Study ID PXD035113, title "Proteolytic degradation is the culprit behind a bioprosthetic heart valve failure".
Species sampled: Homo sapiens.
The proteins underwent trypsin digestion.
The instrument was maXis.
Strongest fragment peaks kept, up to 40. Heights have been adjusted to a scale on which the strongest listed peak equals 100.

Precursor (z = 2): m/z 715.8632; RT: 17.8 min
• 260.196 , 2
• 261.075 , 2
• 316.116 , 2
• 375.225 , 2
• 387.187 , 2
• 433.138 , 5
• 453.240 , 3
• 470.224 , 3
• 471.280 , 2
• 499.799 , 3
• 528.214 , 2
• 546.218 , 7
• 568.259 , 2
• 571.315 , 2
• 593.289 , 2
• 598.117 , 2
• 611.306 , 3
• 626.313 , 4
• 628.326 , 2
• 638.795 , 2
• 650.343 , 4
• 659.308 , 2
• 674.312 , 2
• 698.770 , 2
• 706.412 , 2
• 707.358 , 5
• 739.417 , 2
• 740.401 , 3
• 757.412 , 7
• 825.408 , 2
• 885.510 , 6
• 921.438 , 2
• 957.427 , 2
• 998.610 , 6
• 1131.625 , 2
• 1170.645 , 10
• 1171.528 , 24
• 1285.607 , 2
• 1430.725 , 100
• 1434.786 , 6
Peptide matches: {"MEGDLKGPEVDIK": 0.99}
Calculated mass: 1429.7123 Da | Explained intensity: 75% | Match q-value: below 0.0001 | From protein: Neuroblast differentiation-associated protein AHNAK (AHNAK, Q09666)
Ion assignments:
- y2, 260.20
- y3, 375.23
- b4, 433.14
- b9-H2O++, 470.22
- y9++, 499.80
- b5-H2O, 528.21
- b5, 546.22
- y12++, 650.34
- b6, 674.31
- prec-NH3++, 707.36
- y7, 757.41
- y8, 885.51
- b9, 957.43
- y11, 1170.65
- b11, 1171.53
- prec, 1430.73